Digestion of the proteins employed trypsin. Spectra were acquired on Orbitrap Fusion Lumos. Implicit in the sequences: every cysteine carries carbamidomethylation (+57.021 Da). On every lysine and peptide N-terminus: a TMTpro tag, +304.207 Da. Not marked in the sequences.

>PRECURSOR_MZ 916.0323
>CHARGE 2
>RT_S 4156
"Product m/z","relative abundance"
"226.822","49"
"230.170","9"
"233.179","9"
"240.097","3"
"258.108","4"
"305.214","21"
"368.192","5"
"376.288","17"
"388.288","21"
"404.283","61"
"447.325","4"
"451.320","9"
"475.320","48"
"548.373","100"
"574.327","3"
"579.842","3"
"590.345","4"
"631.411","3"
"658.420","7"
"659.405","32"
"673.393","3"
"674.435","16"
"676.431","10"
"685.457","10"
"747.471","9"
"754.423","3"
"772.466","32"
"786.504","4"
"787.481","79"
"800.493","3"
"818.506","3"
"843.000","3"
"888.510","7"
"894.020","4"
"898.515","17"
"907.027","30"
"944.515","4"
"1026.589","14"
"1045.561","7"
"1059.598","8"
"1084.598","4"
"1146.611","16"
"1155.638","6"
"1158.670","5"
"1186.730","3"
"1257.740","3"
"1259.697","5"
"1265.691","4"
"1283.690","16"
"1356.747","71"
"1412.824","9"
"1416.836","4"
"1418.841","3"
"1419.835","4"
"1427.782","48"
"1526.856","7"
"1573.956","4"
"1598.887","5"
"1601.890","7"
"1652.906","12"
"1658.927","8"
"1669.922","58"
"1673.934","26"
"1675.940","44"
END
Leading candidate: VAPITTGDVVLQSAR
Probability correct: 99%
Elemental formula: C74[13C]7H140N20[15N]2O25; Theoretical neutral mass: 1830.0536 Da; Precursor error: -1.9 ppm; Share of listed intensity explained: 38%; Backbone bonds with an ion: 9 of 14; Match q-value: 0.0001; Precursor neutral mass: 1830.050 Da
Annotation:
- y_5, 574.33
- y_6 +V, 673.39
- y_7 +V, 772.47
- y_9 +GD, 944.52
- y_10 +T, 1045.56
- y_11 +T, 1146.61
- y_12 +I, 1259.70
- y_13 +P, 1356.75
- y_14 +A, 1427.78
- b_1 +V, 404.28
- b_2 +A, 475.32
- b_4 +PI, 685.46
- b_5 +T, 786.50
- b_8 +TGD, 1059.60
- b_9 +V, 1158.67
- b_10 +V, 1257.74
- a_1, 376.29
- a_2, 447.33
- precursor-H2O++, 907.03
- whole tag, 305.21